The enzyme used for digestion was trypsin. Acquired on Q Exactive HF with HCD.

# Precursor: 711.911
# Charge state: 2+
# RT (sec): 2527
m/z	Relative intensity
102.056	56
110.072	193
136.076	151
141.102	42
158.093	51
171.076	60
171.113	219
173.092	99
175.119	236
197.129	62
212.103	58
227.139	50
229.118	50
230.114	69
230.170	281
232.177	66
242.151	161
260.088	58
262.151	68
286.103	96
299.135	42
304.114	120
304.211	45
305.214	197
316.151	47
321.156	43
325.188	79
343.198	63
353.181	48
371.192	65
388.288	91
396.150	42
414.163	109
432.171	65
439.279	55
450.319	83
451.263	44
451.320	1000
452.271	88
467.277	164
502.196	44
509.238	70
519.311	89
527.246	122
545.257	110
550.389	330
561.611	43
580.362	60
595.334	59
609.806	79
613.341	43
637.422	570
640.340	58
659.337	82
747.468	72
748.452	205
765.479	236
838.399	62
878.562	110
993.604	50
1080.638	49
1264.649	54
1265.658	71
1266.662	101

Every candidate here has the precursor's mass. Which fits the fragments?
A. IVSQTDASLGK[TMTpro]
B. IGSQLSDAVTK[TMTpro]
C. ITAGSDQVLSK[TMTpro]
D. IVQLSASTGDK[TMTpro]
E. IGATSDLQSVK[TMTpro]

E (IGATSDLQSVK[TMTpro]). b and y ions matched in the spectrum: 1 for A, 3 for B, 6 for C, 1 for D and 9 for E.

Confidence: 99%
What each peak is: y1 (451.320), y2 (550.389), y3 (637.422), y4 (765.479), y5 (878.562), b2 (171.113), b3 (242.151), b4 (343.198), b6 (545.257), y4-18 (747.468), y4-17 (748.452), b4-18 (325.188), b6-18 (527.246), internal AT (173.092), internal GAT-18 (212.103), internal DL (229.118), internal GAT (230.114), internal TSD-18 (286.103), internal TSD (304.114), internal SDL (316.151), whole tag (305.214)